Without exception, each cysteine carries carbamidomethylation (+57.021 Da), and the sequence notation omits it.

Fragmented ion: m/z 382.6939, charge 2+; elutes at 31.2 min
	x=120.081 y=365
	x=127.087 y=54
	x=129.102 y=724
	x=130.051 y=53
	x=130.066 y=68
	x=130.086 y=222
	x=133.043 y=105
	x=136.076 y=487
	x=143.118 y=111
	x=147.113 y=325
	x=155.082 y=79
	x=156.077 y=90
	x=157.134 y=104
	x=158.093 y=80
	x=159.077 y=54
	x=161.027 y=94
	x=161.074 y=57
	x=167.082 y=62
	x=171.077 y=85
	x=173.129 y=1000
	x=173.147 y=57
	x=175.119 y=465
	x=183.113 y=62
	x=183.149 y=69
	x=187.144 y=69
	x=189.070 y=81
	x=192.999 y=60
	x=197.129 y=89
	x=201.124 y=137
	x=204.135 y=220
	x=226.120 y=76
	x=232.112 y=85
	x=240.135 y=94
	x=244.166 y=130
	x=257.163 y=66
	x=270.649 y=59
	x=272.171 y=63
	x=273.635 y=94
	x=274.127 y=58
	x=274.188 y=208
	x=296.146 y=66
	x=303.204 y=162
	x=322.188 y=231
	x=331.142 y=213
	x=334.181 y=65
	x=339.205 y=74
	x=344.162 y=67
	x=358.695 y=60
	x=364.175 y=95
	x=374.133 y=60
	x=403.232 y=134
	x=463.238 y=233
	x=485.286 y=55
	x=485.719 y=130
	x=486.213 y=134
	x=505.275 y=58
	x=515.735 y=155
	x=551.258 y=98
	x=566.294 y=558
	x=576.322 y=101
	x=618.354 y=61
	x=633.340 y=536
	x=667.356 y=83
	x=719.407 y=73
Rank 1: MGLCVGK (confidence 50%) / MGICVGK (confidence 50%)
Mass alone cannot separate the I and L versions.
Measured neutral mass: 763.373 Da
Peak assignments (first sequence):
129.102	y1-H2O
130.086	y1-NH3
133.043	imm. C(cam)
147.113	y1
161.074	a2
189.070	b2
204.135	y2
303.204	y3
463.238	y4
576.322	y5
633.340	y6

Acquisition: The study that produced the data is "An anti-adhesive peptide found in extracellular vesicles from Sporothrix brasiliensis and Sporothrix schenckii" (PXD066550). The sample was taken from Sporothrix sp. EVs lyophilized, bead-lysed in 8 M urea, reduced (DTT), alkylated (iodoacetamide), trypsin-digested, stage-tip desalted; nanoLC C18 90-min gradient on Orbitrap Exploris 480, DDA with HCD. Protease for the digest: trypsin. Acquisition: HCD on Orbitrap Exploris 480.